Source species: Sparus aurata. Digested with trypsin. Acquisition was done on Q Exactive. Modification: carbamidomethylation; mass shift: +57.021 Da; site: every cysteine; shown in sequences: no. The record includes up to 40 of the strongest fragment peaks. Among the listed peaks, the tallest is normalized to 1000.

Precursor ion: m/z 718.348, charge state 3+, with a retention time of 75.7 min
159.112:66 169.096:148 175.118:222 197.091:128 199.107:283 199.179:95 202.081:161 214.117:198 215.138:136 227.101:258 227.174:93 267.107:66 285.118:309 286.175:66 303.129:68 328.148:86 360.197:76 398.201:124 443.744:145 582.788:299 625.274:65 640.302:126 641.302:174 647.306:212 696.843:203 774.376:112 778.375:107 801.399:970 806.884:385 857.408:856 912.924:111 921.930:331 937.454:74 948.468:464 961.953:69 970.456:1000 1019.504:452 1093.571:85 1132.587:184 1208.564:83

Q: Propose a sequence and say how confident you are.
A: VNPETGYIDYDRLQENAR
Conf.: 99%
Next best: none in contention

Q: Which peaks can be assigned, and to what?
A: {"175.12": "y1", "197.09": "b2-17", "199.11": "internal PE-28", "214.12": "b2", "227.10": "internal PE", "328.15": "internal PET", "360.20": "y3", "443.74": "y7^2+", "582.79": "y9^2+", "640.30": "y10^2+", "647.31": "y16^3+", "696.84": "y11^2+", "778.38": "y12^2+", "806.88": "y13^2+", "857.41": "y14^2+", "912.92": "y15-18^2+", "921.93": "y15^2+", "970.46": "y16^2+"}